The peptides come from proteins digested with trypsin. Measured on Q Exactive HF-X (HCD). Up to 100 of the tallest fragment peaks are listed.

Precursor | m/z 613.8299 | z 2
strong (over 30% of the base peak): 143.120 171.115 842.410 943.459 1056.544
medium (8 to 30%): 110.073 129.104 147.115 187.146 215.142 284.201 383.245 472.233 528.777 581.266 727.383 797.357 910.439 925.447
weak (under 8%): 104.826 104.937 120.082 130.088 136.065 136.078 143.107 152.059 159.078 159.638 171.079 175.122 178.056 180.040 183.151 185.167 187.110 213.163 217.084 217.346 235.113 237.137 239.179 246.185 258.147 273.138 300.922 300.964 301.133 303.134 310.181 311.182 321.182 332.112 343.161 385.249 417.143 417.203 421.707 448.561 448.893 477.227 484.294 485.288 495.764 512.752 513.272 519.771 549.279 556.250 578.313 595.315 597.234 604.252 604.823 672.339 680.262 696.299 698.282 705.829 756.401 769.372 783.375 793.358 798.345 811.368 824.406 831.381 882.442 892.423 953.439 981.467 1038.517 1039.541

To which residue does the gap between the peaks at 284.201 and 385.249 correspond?
A residue mass of 101.048, that of threonine (T), matches the observed gap of 101.048.

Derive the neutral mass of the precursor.
Computed: 1225.645 Da. Method: (m/z − 1.00728) × 2.

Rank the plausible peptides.
AVITDDQTHVK - confident, 99%

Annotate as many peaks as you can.
y_1 = 147.115, y_2 = 246.185, y_3 = 383.245, y_4 = 484.294, y_6 = 727.383, y_7 = 842.410, y_7++ = 421.707, y_8 = 943.459, y_8++ = 472.233, y_9 = 1056.544, y_9++ = 528.777, y_10++ = 578.313, b_2 = 171.115, b_3 = 284.201, b_4 = 385.249, b_9 = 981.467, y_1-H2O = 129.104, y_1-NH3 = 130.088, y_7-H2O = 824.406, y_8-H2O = 925.447, y_9-H2O++ = 519.771, a_2 = 143.120, precursor-H2O++ = 604.823, internal-VI-CO = 185.167, internal-IT-CO = 187.146, internal-VI = 213.163, internal-IT = 215.142, internal-TD = 217.084, internal-HV = 237.137, internal-TDD = 332.112, imm. H = 110.073

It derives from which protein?
Aldehyde-alcohol dehydrogenase (adhE, A0AB35G039, Leuconostoc gelidum), residues 644 to 654.

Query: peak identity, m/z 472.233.
It is y_8++ at m/z 472.233: the last 8 residues (TDDQTHVK), charge 2+.